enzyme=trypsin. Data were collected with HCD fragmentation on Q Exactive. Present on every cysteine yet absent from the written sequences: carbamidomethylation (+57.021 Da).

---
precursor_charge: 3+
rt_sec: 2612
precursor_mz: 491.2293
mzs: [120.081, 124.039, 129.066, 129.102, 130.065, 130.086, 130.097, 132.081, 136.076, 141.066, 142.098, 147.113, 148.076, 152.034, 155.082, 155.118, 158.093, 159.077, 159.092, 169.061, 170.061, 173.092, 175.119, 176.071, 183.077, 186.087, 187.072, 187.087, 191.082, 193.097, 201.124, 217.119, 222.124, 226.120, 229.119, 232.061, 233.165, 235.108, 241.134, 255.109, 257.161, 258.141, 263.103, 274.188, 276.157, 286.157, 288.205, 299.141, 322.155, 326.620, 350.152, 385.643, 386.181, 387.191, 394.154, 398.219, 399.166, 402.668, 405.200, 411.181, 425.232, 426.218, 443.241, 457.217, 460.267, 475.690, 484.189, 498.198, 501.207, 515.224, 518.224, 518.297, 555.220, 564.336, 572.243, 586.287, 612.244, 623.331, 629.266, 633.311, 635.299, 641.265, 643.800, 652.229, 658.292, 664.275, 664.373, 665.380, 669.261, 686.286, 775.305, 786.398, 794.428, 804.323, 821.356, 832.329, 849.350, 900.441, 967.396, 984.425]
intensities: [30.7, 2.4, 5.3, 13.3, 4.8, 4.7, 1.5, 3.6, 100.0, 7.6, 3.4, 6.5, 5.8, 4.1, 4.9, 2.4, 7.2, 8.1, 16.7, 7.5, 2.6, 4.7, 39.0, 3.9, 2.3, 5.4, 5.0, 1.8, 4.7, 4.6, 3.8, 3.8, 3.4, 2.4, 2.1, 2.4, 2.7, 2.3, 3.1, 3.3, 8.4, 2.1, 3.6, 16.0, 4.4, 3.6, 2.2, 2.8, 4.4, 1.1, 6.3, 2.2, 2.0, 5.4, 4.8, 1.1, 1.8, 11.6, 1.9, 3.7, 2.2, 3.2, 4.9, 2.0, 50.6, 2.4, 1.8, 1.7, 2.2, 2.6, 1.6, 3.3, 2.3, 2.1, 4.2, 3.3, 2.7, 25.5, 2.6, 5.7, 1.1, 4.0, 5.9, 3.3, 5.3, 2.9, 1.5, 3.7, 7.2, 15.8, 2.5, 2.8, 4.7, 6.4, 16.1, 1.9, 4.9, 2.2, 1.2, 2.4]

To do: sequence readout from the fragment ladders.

Neutral mass 1470.666 Da (precursor m/z 491.2293, 3+).

y series | from C-terminus | start H2O + H+ (19.018):
y1 175.119: +156.101 = R
y2 274.188: +99.069 = V
y3 460.267: +186.079 = W
y4 623.331: +163.064 = Y
y5 786.398: +163.067 = Y
y6 900.441: +114.043 = N
MH+ minus the last y ion: 571.23 = unidentified residues

b-ion ladder, read starting at the N-terminus, from a single proton (1.007):
b2 186.087: +185.080 = a gap consistent with A + N, or G + Q
b4 457.217: +271.130 = a gap consistent with D + R
b5 572.243: +115.026 = D
b6 686.286: +114.043 = N
b7 849.350: +163.064 = Y

These steps get as far as [185.080 Da][271.130 Da]DNYYWVR, leaving the gaps open.

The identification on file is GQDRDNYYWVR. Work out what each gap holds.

185.080 = GQ (calculated 185.080)
271.130 = DR (calculated 271.128)
The whole peptide comes to 1470.664 Da, against 1470.666 measured.

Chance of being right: 99%
Matched peaks: 175.119 is y1 +R | 274.188 is y2 +V | 460.267 is y3 +W | 623.331 is y4 +Y | 786.398 is y5 +Y | 900.441 is y6 +N | 586.287 is y8^2 +RD | 643.800 is y9^2 +D | 186.087 is b2 +GQ | 457.217 is b4 +DR | 572.243 is b5 +D | 686.286 is b6 +N | 849.350 is b7 +Y | 257.161 is y2-NH3 | 443.241 is y3-NH3 | 222.124 is y3-NH3^2 | 169.061 is b2-NH3 | 555.220 is b5-NH3 | 669.261 is b6-NH3 | 832.329 is b7-NH3 | 498.198 is b8-NH3^2 | 158.093 is a2 | 658.292 is a6 | 821.356 is a7 | 286.157 is int WV | 322.155 is int YW-CO | 350.152 is int YW | 386.181 is int RDN | 501.207 is int DRDN | 515.224 is int QDRD | 136.076 is imm. Y | 159.092 is imm. W